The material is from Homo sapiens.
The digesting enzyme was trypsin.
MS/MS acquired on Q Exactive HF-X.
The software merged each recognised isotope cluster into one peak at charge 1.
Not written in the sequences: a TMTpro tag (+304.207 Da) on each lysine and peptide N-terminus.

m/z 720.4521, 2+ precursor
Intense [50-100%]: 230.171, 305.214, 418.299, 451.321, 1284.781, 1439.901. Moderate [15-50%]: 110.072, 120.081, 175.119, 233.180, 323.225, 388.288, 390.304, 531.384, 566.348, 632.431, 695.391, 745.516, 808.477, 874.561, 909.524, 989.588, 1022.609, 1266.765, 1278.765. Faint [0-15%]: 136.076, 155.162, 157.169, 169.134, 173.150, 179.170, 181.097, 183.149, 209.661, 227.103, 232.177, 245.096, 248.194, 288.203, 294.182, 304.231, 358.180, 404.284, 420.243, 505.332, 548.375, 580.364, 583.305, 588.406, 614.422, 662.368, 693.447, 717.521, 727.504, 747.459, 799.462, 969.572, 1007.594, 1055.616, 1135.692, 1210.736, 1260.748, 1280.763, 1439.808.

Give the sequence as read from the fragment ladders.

The neutral mass of the precursor (m/z 720.4521, 2+) is 1438.890 Da.

y ions, from the C-terminus, starting at water plus a proton (19.018):
y1 451.321: +432.303 = K(+304.21)
y2 566.348: +115.027 = D
y3 695.391: +129.043 = E
y4 808.477: +113.086 = L/I
y5 909.524: +101.047 = T
y6 1022.609: +113.085 = L/I
What remains between the final y ion and the whole peptide (MH+)? 417.29 = L/I with the terminal +304.21

From a start of one proton (1.007), the b ions read from the N-terminal end:
b1 418.299: +417.292 = L/I with the terminal +304.21
b2 531.384: +113.085 = L/I
b3 632.431: +101.047 = T
b4 745.516: +113.085 = L/I
b5 874.561: +129.045 = E
b6 989.588: +115.027 = D
Last b -> MH+ - H2O (whole peptide): 432.30 = K(+304.21)

The peptide that matches is LLTLEDK, with a calculated mass of 1438.889 Da. The masses do not tell L from I, so that choice is not read from the ladders.

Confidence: firm
Peak labels: 305.214 [tag ion] | 390.304 [a1] | 418.299 [b1] | 451.321 [y1] | 531.384 [b2] | 566.348 [y2] | 614.422 [b3-18] | 632.431 [b3] | 695.391 [y3] | 717.521 [a4] | 727.504 [b4-18] | 745.516 [b4] | 808.477 [y4] | 874.561 [b5] | 909.524 [y5] | 989.588 [b6] | 1022.609 [y6] | 1439.901 [parent]